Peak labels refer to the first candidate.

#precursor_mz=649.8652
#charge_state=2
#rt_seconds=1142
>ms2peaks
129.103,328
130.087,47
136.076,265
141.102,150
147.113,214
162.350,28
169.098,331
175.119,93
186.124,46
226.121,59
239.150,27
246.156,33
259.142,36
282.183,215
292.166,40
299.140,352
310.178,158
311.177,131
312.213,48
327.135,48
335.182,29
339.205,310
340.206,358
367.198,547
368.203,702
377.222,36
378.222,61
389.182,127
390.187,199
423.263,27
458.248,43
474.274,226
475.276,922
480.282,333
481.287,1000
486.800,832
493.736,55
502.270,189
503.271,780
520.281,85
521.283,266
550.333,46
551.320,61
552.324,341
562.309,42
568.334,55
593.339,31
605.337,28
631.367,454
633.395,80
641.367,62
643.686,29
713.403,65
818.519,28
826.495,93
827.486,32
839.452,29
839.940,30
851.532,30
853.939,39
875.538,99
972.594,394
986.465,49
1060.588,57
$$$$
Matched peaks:
y1 +K	147.113
y3 +YI	423.263
y5 +PI	633.395
y7 +GK	818.519
y8 +G	875.538
y9 +P	972.594
y9^2	486.800
y10^2 +Y	568.334
b2 +YY	327.135
y1-18	129.103
y1-17	130.087
a2	299.140
immonium Y	136.076
ID: YYPGGKPIYIK (confidence 90%); alternatively YYPGGKPIIYK (confidence 10%)
Modifications: none | Molecular formula: C65H95N13O15 | Theoretical neutral mass: 1297.7071 Da | Matched intensity: 23% | Backbone bonds with an ion: 7 of 10 | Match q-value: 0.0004 | Source protein: NAD(P)H: rubredoxin oxidoreductase (NPOR) (MMP1259, Q6LXT8) | Measured neutral mass: 1297.716 Da | Residues the ladder does not order: G5-K6, P7-I8, Y9-I10

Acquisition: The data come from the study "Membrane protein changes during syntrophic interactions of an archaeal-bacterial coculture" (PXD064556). Organisms in this study: Nitratidesulfovibrio vulgaris str. Hildenborough and Methanococcus maripaludis S2. Sample details: material: whole cells; medium: CCMA medium, anaerobic, 37 °C; time: stationary phase. The protease used was trypsin. Peptides were fragmented with HCD and the spectra were recorded on Orbitrap Exploris 480.